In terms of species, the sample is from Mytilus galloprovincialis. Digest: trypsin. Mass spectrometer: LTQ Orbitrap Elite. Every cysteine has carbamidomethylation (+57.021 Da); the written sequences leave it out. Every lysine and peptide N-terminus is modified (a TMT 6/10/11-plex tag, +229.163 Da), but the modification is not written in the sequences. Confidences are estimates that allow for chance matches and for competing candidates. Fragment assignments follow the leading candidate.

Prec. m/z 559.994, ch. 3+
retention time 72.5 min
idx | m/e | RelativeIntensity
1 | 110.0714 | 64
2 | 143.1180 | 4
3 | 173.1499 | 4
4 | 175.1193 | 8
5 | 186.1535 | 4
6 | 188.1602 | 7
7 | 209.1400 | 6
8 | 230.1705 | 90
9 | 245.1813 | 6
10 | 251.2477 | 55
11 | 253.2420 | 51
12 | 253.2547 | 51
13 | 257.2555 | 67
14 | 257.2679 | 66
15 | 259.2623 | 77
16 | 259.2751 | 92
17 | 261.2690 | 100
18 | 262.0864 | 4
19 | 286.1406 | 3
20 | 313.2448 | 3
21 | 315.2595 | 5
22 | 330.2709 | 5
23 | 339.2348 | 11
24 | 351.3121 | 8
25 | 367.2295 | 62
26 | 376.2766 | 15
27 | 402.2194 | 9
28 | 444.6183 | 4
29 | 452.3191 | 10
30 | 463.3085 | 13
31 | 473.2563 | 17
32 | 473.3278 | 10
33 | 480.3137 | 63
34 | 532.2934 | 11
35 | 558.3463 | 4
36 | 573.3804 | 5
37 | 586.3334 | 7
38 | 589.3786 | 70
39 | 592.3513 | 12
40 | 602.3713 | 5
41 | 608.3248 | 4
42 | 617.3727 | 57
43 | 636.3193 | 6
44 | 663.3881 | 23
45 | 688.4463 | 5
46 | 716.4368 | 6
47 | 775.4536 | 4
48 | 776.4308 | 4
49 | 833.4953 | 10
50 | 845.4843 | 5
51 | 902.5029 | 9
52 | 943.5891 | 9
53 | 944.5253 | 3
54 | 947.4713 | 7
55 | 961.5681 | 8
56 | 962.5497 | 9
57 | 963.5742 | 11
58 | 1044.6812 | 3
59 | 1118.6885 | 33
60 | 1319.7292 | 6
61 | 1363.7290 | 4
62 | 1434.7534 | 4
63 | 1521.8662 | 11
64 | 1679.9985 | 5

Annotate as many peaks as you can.
230.1705 = cleaved tag, 589.3786 = a3, 110.0714 = immonium H, 480.3137 = b2, 367.2295 = b1, 617.3727 = b3, 663.3881 = y4, 473.2563 = y7-NH3²⁺, 463.3085 = y2, 592.3513 = y3, 339.2348 = a1, 452.3191 = a2, 833.4953 = y6, 902.5029 = b6, 716.4368 = b4, 688.4463 = a4, 845.4843 = b5, 558.3463 = int(AEK), 286.1406 = int(VEG), 944.5253 = y7-H2O

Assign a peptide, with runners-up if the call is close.
HIHVEGIAEKS [99%]

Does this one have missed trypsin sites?
1, namely after K10.

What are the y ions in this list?
y2, y3, y4 and y6.

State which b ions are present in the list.
b1, b2, b3, b4, b5 and b6.

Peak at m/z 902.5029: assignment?
The peak at m/z 902.5029 is b6: the first 6 residues (HIHVEG), charge 1+.